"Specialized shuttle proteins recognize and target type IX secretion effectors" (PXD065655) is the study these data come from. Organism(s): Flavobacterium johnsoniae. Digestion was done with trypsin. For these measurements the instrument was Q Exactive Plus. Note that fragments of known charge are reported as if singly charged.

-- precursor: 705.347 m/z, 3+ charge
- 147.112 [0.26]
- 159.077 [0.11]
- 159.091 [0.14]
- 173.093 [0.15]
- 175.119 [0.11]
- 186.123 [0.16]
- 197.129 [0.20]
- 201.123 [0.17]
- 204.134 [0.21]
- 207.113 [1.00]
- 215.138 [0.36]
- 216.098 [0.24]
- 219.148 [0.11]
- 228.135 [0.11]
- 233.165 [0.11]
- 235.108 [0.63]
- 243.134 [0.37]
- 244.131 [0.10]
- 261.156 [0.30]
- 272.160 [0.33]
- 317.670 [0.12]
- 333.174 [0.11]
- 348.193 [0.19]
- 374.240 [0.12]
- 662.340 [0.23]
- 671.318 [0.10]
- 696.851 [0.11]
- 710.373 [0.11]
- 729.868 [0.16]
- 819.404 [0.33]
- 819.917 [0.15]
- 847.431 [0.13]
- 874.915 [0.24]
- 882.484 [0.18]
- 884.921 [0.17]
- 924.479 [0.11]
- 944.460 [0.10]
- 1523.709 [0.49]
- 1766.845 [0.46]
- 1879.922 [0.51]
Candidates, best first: no reliable match
Observed mass: 2113.019 Da